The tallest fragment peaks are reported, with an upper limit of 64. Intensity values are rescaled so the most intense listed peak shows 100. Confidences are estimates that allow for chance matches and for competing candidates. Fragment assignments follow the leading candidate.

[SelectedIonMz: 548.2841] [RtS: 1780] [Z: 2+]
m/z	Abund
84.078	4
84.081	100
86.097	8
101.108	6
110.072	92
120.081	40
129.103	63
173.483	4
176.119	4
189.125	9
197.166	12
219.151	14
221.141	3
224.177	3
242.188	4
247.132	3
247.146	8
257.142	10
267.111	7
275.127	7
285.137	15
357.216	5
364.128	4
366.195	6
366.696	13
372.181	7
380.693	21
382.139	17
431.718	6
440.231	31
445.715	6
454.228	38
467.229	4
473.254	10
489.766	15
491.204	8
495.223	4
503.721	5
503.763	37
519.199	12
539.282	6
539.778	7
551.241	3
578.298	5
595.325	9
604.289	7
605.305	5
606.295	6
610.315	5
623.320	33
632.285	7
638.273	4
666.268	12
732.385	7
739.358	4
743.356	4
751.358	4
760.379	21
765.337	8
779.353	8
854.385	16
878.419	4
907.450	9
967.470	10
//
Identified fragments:
189.125 → y2 +VA
473.254 → y4 +HF
610.315 → y5 +H
739.358 → y6 +E
854.385 → y7 +D
967.470 → y8 +I
242.188 → b2 +KI
357.216 → b3 +D
623.320 → b5 +EH
760.379 → b6 +H
380.693 → b6^2+
907.450 → b7 +F
454.228 → b7^2+
503.763 → b8^2+ +V
224.177 → b2-H2O
605.305 → b5-H2O
606.295 → b5-NH3
743.356 → b6-NH3
372.181 → b6-NH3^2+
445.715 → b7-NH3^2+
101.108 → a1
595.325 → a5
732.385 → a6
539.282 → precursor-H2O^2+
539.778 → precursor-NH3^2+
219.151 → internal FV-CO
247.132 → internal HH-CO
247.146 → internal FV
257.142 → internal HF-CO
267.111 → internal EH
275.127 → internal HH
285.137 → internal HF
364.128 → internal DEH-H2O
382.139 → internal DEH
495.223 → internal IDEH
519.199 → internal DEHH
551.241 → internal EHHF
84.081 → Imm-K-NH3
86.097 → Imm-L/I
110.072 → Imm-H
120.081 → Imm-F
Peptide: KIDEHHFVA
Reliability: secure, 99%
Modifications: none
Chemical formula: C50H74N14O14
Calculated mass: 1094.5509 Da
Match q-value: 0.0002
Source protein: L-aminoadipate-semialdehyde dehydrogenase-phosphopantetheinyl transferase (AASDHPPT, Q9NRN7)
Protein positions: 234-242
Neutral mass: 1094.554 Da
Order not shown by the fragments: none

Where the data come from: The sample comes from Homo sapiens. These peptides were analyzed without prior protease digestion. How were the spectra acquired? On Orbitrap Fusion, using HCD.